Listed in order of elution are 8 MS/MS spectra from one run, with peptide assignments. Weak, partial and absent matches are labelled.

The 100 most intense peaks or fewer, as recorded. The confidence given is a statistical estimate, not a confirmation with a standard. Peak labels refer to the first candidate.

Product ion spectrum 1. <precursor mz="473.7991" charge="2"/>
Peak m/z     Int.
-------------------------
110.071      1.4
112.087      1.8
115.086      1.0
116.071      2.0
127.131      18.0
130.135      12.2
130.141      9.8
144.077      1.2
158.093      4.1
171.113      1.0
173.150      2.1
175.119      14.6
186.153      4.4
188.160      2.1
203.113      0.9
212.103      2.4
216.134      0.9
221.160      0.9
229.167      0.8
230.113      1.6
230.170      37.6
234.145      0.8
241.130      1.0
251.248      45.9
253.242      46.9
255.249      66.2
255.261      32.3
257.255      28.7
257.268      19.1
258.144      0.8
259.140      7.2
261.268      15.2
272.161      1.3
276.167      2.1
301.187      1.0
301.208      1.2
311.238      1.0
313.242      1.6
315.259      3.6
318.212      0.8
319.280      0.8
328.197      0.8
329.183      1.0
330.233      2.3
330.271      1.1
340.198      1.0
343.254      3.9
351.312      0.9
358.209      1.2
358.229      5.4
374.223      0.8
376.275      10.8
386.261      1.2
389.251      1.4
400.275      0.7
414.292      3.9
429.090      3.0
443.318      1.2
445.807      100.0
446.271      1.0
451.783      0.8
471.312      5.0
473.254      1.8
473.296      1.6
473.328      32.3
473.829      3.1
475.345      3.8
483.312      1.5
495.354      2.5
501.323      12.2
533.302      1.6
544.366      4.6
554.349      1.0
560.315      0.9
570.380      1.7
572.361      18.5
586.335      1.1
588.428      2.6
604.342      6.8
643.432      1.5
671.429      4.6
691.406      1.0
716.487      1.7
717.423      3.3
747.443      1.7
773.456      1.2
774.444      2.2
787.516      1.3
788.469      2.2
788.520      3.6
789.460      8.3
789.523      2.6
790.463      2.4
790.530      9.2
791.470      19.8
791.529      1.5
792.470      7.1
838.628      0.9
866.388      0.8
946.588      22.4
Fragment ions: 175.12 y1 +R, 276.17 y2 +T, 446.27 y4 +AV, 533.30 y5 +S, 604.34 y6 +A, 343.25 b1 +[+229.1629]-L, 414.29 b2 +A, 501.32 b3 +S, 572.36 b4 +A, 671.43 b5 +V, 158.09 y1-NH3, 259.14 y2-NH3, 358.21 y3-NH3, 586.34 y6-H2O, 483.31 b3-H2O, 554.35 b4-H2O, 315.26 a1, 544.37 a4, 643.43 a5, 946.59 p, 112.09 immonium R-NH3, 230.17 tag ion, 127.13 reporter ion, 130.14 reporter ion, 130.14 reporter ion
Top hit: [+229.1629]-LASAVTR (90%)
Modified residues: a TMT 6/10/11-plex tag on the N-terminus
Neutral mass: 945.584 Da

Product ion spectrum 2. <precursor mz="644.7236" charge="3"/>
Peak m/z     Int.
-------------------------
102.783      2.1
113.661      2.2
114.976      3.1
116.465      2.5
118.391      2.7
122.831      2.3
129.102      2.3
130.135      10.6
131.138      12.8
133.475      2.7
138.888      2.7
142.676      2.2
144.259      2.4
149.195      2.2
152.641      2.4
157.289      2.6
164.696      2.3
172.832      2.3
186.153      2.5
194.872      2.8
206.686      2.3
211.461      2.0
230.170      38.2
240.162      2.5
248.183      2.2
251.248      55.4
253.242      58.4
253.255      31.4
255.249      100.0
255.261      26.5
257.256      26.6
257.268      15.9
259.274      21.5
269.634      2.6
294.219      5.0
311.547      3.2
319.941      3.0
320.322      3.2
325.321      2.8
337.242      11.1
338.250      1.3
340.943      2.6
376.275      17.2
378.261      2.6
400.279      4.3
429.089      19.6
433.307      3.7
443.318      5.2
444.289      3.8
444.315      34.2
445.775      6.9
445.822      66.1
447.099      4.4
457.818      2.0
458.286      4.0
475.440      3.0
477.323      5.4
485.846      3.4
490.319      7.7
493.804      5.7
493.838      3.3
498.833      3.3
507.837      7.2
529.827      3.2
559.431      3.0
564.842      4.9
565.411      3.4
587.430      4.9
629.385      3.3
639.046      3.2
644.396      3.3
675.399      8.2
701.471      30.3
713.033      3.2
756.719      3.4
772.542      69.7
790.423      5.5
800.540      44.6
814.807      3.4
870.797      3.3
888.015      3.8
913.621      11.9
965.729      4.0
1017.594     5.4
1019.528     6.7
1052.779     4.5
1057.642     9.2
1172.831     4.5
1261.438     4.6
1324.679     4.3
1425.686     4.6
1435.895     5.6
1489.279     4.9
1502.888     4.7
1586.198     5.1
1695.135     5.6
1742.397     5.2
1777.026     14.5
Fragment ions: 376.28 y1 +K[+229.1629], 477.32 y2 +T, 1017.59 y9, 587.43 b1 +[+229.1629]-K[+229.1629], 294.22 b1²⁺, 458.29 b4²⁺ +AQE, 493.80 b5²⁺ +A, 1057.64 b6 +A, 564.84 b7²⁺ +A, 644.40 y4-H2O, 559.43 a1, 639.05 p-NH3³⁺, 230.17 tag ion, 130.14 reporter ion, 131.14 reporter ion
Top hit: [+229.1629]-K[+229.1629]AQEAAAAANATK[+229.1629] (55%)
Neutral mass: 1931.149 Da

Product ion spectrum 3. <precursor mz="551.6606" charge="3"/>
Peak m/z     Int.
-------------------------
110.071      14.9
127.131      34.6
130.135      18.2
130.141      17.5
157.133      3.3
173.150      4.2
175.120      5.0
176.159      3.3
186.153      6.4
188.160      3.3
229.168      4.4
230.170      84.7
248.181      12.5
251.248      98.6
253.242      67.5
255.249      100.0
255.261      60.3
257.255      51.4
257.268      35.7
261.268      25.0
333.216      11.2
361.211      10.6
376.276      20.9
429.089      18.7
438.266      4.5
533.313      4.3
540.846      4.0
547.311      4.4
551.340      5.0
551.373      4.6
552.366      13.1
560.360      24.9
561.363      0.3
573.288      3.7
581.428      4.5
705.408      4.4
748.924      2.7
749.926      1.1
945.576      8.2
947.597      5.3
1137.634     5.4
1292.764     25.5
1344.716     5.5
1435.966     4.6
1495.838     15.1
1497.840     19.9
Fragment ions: 376.28 y1 +K[+229.1629], 560.36 y3 +PS, 540.85 y5²⁺ +K[+229.1629]Y, 1292.76 y7 +PD, 361.21 b1 +[+229.1629]-M, 573.29 b3 +PD, 547.31 b5²⁺ +K[+229.1629]Y, 705.41 y4-H2O, 333.22 a1, 230.17 tag ion, 127.13 reporter ion, 130.14 reporter ion, 130.14 reporter ion, 561.36 y3 iso1
Top hit: [+229.1629]-MPDK[+229.1629]YPSK[+229.1629] (50%)
Neutral mass: 1651.960 Da

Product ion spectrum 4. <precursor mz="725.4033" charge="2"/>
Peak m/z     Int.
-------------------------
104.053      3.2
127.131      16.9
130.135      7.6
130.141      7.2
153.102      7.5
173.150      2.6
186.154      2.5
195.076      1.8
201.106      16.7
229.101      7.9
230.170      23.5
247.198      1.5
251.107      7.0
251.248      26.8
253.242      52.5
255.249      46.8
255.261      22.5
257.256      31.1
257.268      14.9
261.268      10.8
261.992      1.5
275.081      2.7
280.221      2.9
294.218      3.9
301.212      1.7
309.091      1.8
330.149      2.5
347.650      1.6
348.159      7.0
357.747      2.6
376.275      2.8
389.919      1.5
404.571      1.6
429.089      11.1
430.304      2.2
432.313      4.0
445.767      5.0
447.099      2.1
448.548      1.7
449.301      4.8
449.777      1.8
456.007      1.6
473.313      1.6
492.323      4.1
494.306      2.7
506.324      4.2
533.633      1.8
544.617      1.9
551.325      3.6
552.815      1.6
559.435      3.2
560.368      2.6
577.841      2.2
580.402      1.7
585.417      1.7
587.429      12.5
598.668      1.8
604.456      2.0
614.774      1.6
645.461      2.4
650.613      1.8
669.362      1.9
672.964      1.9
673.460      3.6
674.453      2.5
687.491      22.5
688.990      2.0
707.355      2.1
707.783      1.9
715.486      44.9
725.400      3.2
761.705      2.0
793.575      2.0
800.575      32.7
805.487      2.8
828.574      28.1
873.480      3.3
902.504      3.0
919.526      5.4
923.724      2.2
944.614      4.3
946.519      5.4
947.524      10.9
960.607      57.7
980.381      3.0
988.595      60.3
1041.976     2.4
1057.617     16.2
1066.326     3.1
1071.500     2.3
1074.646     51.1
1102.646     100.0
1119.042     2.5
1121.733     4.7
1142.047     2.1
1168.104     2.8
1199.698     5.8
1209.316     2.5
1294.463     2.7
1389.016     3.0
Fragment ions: -
Top hit: unassigned
Neutral mass: 1448.792 Da

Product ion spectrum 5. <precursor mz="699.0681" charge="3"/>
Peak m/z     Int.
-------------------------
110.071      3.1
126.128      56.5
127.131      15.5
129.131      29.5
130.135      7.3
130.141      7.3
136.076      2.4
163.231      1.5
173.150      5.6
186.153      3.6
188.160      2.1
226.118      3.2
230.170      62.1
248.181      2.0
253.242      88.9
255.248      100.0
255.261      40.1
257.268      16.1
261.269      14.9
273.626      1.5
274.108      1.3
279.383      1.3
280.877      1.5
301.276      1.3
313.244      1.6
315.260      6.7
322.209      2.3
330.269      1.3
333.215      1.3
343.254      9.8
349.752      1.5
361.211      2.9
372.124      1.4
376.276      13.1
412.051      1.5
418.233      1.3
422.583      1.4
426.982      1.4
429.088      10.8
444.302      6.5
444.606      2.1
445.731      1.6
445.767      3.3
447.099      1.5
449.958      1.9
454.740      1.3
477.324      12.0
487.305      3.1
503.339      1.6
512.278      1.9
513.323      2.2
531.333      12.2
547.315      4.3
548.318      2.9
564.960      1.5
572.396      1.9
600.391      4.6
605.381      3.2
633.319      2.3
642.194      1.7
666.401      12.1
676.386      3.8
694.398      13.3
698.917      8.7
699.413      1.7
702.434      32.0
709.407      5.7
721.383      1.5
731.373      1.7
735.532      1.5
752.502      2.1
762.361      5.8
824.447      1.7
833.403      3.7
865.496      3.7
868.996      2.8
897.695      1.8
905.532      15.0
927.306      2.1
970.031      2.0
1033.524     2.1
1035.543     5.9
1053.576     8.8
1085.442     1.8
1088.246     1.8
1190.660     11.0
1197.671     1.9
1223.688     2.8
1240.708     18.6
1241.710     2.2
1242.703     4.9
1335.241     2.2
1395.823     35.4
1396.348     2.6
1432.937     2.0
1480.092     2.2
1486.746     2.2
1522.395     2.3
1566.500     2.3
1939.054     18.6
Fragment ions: 376.28 y1 +K[+229.1629], 477.32 y2 +T, 709.41 y4 +TM, 905.53 y6 +PV, 361.21 b1 +[+229.1629]-M, 418.23 b2 +G, 633.32 b4 +NT, 762.36 b5 +E, 833.40 b6 +A, 1190.66 b7 +K[+229.1629], 333.22 a1, 230.17 tag ion, 126.13 reporter ion, 127.13 reporter ion, 129.13 reporter ion, 130.14 reporter ion, 130.14 reporter ion
Top hit: [+229.1629]-MGNTEAK[+229.1629]PVTMTK[+229.1629] (90%)
Modified residues: a TMT 6/10/11-plex tag on the N-terminus, a TMT 6/10/11-plex tag on K7 and a TMT 6/10/11-plex tag on K13
Neutral mass: 2094.182 Da

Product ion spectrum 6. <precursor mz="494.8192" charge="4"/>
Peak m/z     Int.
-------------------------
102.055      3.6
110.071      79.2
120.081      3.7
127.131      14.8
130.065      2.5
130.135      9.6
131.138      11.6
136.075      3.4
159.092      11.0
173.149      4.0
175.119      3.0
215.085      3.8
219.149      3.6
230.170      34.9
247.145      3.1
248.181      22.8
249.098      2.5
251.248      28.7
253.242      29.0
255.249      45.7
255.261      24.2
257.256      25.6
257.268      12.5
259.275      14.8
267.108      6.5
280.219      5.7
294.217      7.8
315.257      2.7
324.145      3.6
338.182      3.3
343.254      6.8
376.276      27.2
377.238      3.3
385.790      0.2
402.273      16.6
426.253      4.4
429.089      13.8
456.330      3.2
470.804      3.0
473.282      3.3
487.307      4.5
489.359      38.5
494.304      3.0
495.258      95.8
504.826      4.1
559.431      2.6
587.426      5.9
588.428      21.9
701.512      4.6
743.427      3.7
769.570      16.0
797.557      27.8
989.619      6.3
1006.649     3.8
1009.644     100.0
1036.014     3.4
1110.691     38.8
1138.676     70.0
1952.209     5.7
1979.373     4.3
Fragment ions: 376.28 y1 +K[+229.1629], 489.36 y2 +L, 588.43 y3 +V, 701.51 y4 +L, 587.43 b1 +[+229.1629]-K[+229.1629], 294.22 b1²⁺, 797.56 b3 +PI, 1009.64 b5 +PD, 1138.68 b6 +E, 559.43 a1, 769.57 a3, 1110.69 a6, 249.10 internal-EH-H2O, 267.11 internal-EH, 102.06 immonium E, 110.07 immonium H, 230.17 tag ion, 127.13 reporter ion, 130.14 reporter ion, 131.14 reporter ion
Top hit: [+229.1629]-K[+229.1629]PIPDEHLVLK[+229.1629] (99%)
Modified residues: a TMT 6/10/11-plex tag on the N-terminus, a TMT 6/10/11-plex tag on K1 and a TMT 6/10/11-plex tag on K11
Neutral mass: 1975.248 Da

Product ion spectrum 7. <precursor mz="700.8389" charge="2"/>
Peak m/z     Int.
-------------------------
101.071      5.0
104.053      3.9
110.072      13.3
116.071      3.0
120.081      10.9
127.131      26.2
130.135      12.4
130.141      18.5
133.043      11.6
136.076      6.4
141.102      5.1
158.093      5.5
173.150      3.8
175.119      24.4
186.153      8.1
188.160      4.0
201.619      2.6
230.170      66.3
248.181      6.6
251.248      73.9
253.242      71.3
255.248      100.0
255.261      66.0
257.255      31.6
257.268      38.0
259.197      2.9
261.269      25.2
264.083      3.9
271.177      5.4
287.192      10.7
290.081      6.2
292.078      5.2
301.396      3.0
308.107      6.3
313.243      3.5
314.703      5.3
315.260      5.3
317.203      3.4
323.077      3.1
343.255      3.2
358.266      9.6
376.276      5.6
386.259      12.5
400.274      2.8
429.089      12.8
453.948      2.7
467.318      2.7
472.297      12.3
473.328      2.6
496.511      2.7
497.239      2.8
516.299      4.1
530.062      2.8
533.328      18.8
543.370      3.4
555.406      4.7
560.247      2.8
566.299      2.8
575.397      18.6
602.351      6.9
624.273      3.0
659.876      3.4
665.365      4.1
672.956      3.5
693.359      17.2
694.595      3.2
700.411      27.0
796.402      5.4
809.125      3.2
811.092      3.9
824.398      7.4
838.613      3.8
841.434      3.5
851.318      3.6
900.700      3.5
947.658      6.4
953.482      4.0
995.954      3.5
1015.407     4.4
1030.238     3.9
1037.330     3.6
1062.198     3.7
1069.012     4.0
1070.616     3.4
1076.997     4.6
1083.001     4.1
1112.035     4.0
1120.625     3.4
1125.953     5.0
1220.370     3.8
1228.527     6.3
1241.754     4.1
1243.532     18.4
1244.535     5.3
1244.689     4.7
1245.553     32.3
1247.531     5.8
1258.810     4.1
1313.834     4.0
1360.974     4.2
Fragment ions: 175.12 y1 +R, 1015.41 y7, 287.19 b1 +[+229.1629]-G, 386.26 b2 +V, 533.33 b3 +F, 693.36 b4 +C[+57.0215], 824.40 b5 +M, 158.09 y1-NH3, 271.18 y2-NH3, 560.25 y4-NH3, 851.32 y6-NH3, 259.20 a1, 358.27 a2, 665.37 a4, 796.40 a5, 104.05 immonium M, 120.08 immonium F, 133.04 immonium C(cam), 230.17 tag ion, 127.13 reporter ion, 130.14 reporter ion, 130.14 reporter ion
Top hit: [+229.1629]-GVFC[+57.0215]MC[+57.0215]ELR (70%)
Neutral mass: 1399.663 Da

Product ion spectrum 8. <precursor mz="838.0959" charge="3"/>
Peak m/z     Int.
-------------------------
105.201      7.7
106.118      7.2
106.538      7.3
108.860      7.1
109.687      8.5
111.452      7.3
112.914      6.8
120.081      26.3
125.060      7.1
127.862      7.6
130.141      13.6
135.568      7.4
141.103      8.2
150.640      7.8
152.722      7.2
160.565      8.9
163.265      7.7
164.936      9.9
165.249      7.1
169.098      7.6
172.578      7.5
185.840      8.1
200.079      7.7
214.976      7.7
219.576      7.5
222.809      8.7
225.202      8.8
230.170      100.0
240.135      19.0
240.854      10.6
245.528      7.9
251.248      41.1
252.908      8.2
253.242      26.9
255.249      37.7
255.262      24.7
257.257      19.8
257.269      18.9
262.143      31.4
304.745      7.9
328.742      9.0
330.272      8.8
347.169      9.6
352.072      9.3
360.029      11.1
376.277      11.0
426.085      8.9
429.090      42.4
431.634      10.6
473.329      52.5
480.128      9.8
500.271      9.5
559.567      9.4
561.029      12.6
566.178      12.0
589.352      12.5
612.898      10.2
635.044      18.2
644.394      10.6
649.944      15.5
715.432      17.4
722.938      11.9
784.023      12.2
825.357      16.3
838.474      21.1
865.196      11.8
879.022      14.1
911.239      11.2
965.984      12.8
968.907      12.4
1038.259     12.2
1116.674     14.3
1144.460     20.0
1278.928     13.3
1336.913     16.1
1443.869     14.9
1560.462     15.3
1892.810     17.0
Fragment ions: -
Top hit: no confident match
Neutral mass: 2511.266 Da

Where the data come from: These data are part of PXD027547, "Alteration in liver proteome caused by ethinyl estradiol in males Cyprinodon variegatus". Source organism: Cyprinodon variegatus. The study asks how the synthetic estrogen ethinyl estradiol changes the liver proteome of adult male sheepshead minnow. Fish were exposed to 100 ng/L ethinyl estradiol or a DMSO solvent control for 7 days. Five pools per treatment, each of three fish, were labelled in one TMT10-plex set and split into 8 fractions. Conditions of this sample: run type: fraction series; material: liver; sex: male; TMT mix: 5 ethinyl estradiol 100 ng/L pools and 5 solvent control (DMSO) pools; time: 7 days exposure. Cleavage enzyme: trypsin. The instrument was LTQ Orbitrap Elite.